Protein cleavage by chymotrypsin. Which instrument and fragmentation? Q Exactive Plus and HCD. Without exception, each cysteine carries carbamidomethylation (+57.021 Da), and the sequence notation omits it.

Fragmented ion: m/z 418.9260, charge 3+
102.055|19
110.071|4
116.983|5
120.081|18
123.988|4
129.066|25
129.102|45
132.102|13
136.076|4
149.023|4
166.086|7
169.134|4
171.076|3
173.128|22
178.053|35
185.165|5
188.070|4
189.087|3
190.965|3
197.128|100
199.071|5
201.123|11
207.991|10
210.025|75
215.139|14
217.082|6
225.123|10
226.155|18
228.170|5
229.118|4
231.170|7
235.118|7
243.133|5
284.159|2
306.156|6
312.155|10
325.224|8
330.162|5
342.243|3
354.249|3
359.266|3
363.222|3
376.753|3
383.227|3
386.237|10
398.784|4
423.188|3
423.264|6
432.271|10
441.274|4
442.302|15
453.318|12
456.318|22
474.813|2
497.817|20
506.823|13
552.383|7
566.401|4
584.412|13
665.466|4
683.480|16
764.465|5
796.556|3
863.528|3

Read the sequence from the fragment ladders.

The precursor ion at m/z 418.9260 carries charge 3+, so its neutral mass is 1253.756 Da.

The y ladder begins at 19.018 (water plus a proton) and is read from the C-terminus:
y1 132.102: +113.084 = L/I
y2 231.170: +99.068 = V
y3 359.266: +128.096 = K
y4 456.318: +97.052 = P
y5 584.412: +128.094 = K
y6 683.480: +99.068 = V
y7 796.556: +113.076 = L/I
Remaining mass between the last y ion and MH+: 458.21 = a gap (residues unknown)

Combined: [458.21 Da]LVKPKVL. These steps give only the mass of each gap. I and L are not distinguished.

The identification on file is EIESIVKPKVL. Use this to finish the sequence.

458.21: EIES, 458.201 by calculation
Total: 1253.759 Da calculated, 1253.756 Da from the precursor.

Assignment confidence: very high, 99%
Annotation:
- 456.318: y4+
- 497.817: y9-H2O++
- 102.055: a1+
- 683.480: y6+
- 442.302: y8++
- 215.139: a2+
- 584.412: y5+
- 506.823: y9++
- 132.102: y1+
- 453.318: VKPK internal
- 225.123: b2-H2O+
- 325.224: VKP internal
- 231.170: y2+
- 243.133: b2+
- 398.784: y7++
- 342.243: y6++
- 354.249: KPK internal
- 796.556: y7+
- 359.266: y3+